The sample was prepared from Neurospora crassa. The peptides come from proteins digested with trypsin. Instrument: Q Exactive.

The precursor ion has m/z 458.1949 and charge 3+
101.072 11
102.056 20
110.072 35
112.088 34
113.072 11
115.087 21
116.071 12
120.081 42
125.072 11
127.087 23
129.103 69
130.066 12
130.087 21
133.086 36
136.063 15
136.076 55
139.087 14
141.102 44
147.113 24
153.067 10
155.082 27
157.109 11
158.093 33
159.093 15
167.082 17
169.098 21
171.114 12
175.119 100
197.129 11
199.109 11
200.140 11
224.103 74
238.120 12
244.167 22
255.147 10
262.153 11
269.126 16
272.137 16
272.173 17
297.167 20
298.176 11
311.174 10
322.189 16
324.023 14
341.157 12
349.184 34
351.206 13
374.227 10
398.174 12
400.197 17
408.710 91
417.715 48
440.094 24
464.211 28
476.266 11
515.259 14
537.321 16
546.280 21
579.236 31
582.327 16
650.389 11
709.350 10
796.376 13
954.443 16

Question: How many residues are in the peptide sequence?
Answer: Its length is 12 residues.

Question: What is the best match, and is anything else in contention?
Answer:
1. S(ph)PGPGTSYSHFR [very strong]

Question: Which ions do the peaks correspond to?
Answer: 175.119 -> y1, 322.189 -> y2, 546.280 -> y4, 709.350 -> y5, 796.376 -> y6, 954.443 -> y8, 157.109 -> y1-18, 158.093 -> y1-17, 167.082 -> b2-98, 224.103 -> b3-98, 110.072 -> immonium H, 112.088 -> immonium R-17, 120.081 -> immonium F, 136.076 -> immonium Y

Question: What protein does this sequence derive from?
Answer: PH domain-containing protein (NCU02750, Q7SGA0), residues 999 to 1010.

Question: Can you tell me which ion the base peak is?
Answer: m/z 175.119 is assigned as y1, that is, the last residue (R), charge 1+.